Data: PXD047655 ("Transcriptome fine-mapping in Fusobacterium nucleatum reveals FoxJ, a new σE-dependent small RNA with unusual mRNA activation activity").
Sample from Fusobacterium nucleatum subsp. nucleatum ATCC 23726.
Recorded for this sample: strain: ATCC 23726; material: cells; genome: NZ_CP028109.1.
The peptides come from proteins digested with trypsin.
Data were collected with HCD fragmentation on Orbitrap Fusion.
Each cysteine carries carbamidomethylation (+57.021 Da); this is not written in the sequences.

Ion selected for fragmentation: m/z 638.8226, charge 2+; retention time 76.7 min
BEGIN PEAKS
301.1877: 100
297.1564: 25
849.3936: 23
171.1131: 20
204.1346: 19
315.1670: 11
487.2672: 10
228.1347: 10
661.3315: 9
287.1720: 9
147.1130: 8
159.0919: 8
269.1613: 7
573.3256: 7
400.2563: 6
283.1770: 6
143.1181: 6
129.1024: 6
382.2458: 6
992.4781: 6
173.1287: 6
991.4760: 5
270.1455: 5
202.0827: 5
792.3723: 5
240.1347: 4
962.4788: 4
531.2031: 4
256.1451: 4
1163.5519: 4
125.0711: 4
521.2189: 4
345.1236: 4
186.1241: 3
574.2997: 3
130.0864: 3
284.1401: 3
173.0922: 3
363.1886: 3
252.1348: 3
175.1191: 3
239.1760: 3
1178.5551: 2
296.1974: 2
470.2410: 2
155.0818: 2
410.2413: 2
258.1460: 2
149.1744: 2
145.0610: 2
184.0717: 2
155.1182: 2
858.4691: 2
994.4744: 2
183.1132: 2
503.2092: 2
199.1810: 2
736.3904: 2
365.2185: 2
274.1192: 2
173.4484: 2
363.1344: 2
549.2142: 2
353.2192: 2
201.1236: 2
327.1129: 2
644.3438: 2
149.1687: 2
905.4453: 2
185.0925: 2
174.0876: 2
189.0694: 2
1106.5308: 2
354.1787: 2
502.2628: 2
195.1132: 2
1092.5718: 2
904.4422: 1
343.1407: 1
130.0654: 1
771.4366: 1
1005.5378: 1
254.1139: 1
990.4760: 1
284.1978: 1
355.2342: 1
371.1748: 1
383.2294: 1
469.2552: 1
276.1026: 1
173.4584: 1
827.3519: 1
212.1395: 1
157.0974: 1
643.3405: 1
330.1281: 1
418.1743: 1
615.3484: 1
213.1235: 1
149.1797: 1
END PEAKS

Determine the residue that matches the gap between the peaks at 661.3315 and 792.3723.
A residue mass of 131.0405, that of methionine (M), matches the observed gap of 131.0408.

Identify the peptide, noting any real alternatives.
LGGSIGMSSWPGK
Reliability: 99%

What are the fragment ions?
y_1-H2O: 129.10
y_1-NH3: 130.09
a_2: 143.12
internal GS: 145.06
y_1: 147.11
internal PG: 155.08
immonium W: 159.09
b_2: 171.11
internal SI-CO: 173.13
internal SI-H2O: 183.11
internal GGS-H2O: 184.07
y_2-H2O: 186.12
internal GM: 189.07
internal SI: 201.12
internal GGS: 202.08
y_2: 204.13
b_3: 228.13
internal GSI-H2O: 240.13
internal WP-CO: 256.15
internal GSI: 258.15
internal SW: 274.12
internal GMS: 276.10
y_3-H2O: 283.18
internal WP: 284.14
a_4: 287.17
b_4-H2O: 297.16
y_3: 301.19
b_4: 315.17
internal GMSS: 363.13
internal SWP: 371.17
b_5-H2O: 410.24
y_4-H2O: 469.26
y_4-NH3: 470.24
y_4: 487.27
y_5: 574.30
y_6: 661.33
y_7: 792.37
y_8: 849.39
y_9: 962.48
y_11: 1106.53
y_12: 1163.55
Apparently also in the isolation window: SPSFSGVLPTER/2 at m/z 638.83, with y_1 175.12, b_2 185.09, y_4 502.26, y_5 615.35, y_7 771.44, y_8 858.47, y_9 1005.54, y_10 1092.57